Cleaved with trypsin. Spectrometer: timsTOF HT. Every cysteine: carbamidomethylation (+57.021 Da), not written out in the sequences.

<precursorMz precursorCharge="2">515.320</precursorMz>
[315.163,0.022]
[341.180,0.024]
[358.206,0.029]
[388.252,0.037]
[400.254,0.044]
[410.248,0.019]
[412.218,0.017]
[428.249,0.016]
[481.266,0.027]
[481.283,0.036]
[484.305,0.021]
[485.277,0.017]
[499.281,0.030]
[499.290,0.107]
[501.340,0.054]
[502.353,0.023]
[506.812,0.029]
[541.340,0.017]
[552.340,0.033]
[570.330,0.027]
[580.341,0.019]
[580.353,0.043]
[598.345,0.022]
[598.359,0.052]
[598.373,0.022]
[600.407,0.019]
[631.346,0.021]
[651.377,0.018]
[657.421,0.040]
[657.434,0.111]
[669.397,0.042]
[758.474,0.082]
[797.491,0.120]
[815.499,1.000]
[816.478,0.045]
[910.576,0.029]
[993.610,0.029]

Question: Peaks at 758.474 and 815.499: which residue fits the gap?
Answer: Taking the difference yields 57.025, in agreement with glycine (G), residue mass 57.021.

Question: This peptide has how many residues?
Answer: Residue count: 11.

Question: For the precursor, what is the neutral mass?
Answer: Neutral mass: 1028.625 Da; formula: (m/z − 1.00728) × 2.

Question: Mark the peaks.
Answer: GTGV internal = 315.16 | y4 = 388.25 | b5-H2O = 412.22 | y5-NH3 = 484.31 | y5 = 501.34 | precursor-NH3++ = 506.81 | y6 = 600.41 | y7 = 657.43 | y8 = 758.47 | y9-H2O = 797.49 | y9 = 815.50 | y10-H2O = 910.58

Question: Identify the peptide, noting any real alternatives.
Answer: TIGTGVLAVAK - almost certain

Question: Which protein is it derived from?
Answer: Uncharacterized protein (A0A6M4B9K2, Pseudomonas phage), residues 147 to 157.

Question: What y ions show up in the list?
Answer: y4, y5, y6, y7, y8 and y9.